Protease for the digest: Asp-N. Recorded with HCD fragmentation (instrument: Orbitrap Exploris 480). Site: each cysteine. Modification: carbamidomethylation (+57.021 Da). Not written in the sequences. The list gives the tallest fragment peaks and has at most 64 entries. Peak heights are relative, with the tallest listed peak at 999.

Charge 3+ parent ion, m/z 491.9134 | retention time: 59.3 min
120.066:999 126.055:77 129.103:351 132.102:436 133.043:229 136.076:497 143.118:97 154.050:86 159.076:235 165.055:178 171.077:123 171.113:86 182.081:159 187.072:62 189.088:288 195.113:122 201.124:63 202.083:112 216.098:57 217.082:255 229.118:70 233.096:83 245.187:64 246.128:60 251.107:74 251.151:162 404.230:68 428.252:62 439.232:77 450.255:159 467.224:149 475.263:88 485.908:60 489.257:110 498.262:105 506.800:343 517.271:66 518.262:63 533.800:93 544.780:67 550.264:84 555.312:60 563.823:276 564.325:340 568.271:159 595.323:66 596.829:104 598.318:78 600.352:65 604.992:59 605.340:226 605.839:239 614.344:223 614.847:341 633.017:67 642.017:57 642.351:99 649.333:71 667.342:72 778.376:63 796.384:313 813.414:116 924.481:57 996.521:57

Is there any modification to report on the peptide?
No reportable modification.

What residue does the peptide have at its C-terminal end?
T, threonine.

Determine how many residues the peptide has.
Peptide length = 13 residues.

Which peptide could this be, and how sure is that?
#1 SELHTVEKAVEMT, probability 99%

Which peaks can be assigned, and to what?
120.066 = y1 +T | 251.107 = y2 +M | 217.082 = b2 +SE | 467.224 = b4 +LH | 568.271 = b5 +T | 667.342 = b6 +V | 796.384 = b7 +E | 924.481 = b8 +K | 498.262 = b9^2 +A | 233.096 = y2-18 | 649.333 = b6-18 | 778.376 = b7-18 | 489.257 = b9-18^2 | 189.088 = a2 | 439.232 = a4 | 485.908 = precursor-18^3 | 428.252 = internal-VEKA

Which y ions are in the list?
y1 and y2.

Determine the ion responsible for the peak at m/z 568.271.
m/z 568.271 corresponds to b5, i.e. the first 5 residues (SELHT), charge 1+.

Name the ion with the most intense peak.
m/z 120.066, ion y1, the last residue (T), charge 1+.

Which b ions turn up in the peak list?
b2, b4, b5, b6, b7, b8 and b9.